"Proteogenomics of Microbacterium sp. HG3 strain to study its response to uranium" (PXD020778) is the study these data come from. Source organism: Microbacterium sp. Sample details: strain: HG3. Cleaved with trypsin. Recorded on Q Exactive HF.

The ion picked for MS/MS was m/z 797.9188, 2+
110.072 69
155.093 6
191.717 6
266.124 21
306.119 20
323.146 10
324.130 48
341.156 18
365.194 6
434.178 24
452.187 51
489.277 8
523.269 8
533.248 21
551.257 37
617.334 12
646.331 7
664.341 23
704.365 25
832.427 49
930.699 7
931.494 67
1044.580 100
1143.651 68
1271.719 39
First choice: EGHQVLVQSGAGLGSR
Confidence: 99%
PTMs: none
Error: +0.5 ppm
Share of listed intensity explained: 89%
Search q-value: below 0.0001
Fragment matches:
489.277  y5
617.334  y7
704.365  y8
832.427  y9
931.494  y10
1044.580  y11
1143.651  y12
324.130  b3
452.187  b4
551.257  b5
664.341  b6
306.119  b3-H2O
434.178  b4-H2O
533.248  b5-H2O
646.331  b6-H2O
266.124  internal HQ
323.146  internal GHQ
365.194  internal HQV
110.072  immonium H